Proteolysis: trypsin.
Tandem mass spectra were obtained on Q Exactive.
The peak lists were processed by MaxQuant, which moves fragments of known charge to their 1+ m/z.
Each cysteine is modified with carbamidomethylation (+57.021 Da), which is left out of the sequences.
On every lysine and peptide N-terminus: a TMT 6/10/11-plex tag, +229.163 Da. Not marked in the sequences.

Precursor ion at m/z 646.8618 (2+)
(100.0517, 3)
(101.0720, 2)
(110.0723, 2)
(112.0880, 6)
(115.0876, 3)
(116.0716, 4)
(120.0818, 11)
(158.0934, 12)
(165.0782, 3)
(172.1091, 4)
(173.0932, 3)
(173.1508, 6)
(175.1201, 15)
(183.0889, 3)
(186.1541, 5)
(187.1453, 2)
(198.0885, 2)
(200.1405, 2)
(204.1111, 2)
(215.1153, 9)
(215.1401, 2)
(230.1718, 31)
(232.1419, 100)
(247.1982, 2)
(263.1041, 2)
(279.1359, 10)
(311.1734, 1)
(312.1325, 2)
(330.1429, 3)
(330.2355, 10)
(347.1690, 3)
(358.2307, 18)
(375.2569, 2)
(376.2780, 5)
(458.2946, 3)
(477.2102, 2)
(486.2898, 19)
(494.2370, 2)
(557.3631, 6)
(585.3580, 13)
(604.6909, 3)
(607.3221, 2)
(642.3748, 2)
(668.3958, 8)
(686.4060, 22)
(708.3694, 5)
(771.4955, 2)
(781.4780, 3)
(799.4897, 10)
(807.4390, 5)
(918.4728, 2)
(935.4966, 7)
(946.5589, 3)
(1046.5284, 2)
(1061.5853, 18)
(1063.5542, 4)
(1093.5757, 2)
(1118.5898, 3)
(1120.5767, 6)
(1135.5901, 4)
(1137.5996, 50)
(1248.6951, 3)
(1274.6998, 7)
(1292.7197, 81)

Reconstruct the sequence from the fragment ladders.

Precursor m/z 646.8618 at 2+ works out to 1291.709 Da neutral mass.

y ions read from the C-terminal end; the starting point is water plus a proton (19.018):
y1 175.1201: +156.1023 = R
y2 232.1419: +57.0218 = G
y3 347.1690: +115.0271 = D
y4 494.2370: +147.0680 = F
y5 607.3221: +113.0851 = L/I
y6 708.3694: +101.0473 = T
y7 807.4390: +99.0696 = V
y8 935.4966: +128.0576 = Q
Gap from the last y ion to MH+: 357.22 = Q with the terminal +229.16

b series, read from the N-terminus, starting from a proton (1.007):
b1 358.2307: +357.2234 = Q with the terminal +229.16
b2 486.2898: +128.0591 = Q
b3 585.3580: +99.0682 = V
b4 686.4060: +101.0480 = T
b5 799.4897: +113.0837 = L/I
b6 946.5589: +147.0692 = F
b7 1061.5853: +115.0264 = D
From the last b ion to the whole peptide (MH+ - H2O): 213.12 = a gap that could be G + R, or N + V

With a calculated mass of 1291.709 Da, QQVTLFDGR is the matched peptide. The masses do not tell L from I, so that choice is not read from the ladders.

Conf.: confident
Annotation: 232.1419 is y2; 1292.7197 is precursor; 230.1718 is whole tag; 686.4060 is b4; 486.2898 is b2; 1061.5853 is b7; 358.2307 is b1; 175.1201 is y1; 585.3580 is b3; 158.0934 is y1-NH3; 120.0818 is imm F; 799.4897 is b5; 330.2355 is a1; 215.1153 is y2-NH3; 668.3958 is b4-H2O; 935.4966 is y8; 557.3631 is a3; 112.0880 is imm R-NH3; 807.4390 is y7; 708.3694 is y6; 781.4780 is b5-H2O; 330.1429 is y3-NH3; 458.2946 is a2; 946.5589 is b6; 347.1690 is y3; 187.1453 is int TL-CO; 477.2102 is y4-NH3; 607.3221 is y5; 918.4728 is y8-NH3; 771.4955 is a5; 215.1401 is int TL; 494.2370 is y4; 263.1041 is int FD; 101.0720 is imm Q